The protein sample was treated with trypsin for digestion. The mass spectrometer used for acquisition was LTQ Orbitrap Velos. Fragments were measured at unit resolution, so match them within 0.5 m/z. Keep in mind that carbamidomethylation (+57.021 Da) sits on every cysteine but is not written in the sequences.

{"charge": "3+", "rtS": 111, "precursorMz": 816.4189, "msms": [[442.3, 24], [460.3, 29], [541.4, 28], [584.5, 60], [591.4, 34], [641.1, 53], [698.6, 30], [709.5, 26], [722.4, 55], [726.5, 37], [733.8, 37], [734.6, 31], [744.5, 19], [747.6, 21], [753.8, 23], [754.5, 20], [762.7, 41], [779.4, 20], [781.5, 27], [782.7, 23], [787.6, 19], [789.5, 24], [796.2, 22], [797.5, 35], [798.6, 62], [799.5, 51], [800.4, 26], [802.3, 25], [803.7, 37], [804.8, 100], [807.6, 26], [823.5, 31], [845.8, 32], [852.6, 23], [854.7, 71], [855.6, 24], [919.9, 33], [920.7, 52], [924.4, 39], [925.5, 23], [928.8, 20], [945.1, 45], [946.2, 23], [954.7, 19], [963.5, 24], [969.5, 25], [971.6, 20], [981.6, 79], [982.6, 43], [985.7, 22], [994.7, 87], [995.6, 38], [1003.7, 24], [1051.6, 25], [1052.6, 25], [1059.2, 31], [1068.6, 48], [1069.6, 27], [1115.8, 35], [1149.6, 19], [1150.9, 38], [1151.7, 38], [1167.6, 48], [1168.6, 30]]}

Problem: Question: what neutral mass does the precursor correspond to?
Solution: 2446.235 Da, the result of (m/z minus 1.00728) times 3.

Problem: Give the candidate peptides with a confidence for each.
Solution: VAASLVNAGDAVVLDAGTTMMELAK [very high, 99%]

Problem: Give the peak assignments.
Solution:
ion	m/z
b5	442.3
y4	460.3
b6	541.4
b13++	584.5
y5	591.4
b14++ or y12++	641.1
b15++	698.6
b8-NH3	709.5
y6	722.4
b8	726.5
b16++	733.8
b17++	762.7
y7	823.5
y17-H2O++	852.6
y8	924.4
y8 M+1	925.5
y9-H2O	963.5
b11	969.5
y9	981.6
y9 M+1	982.6
b21-H2O++	985.7
b21++	994.7
y20++	1003.7
b22++	1059.2
b12	1068.6
b12 M+1	1069.6
b23++	1115.8
y11-H2O	1149.6
y11	1167.6
y11 M+1	1168.6

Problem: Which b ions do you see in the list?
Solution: b5, b6, b8, b11, b12, b13, b15, b16, b17, b21, b22 and b23.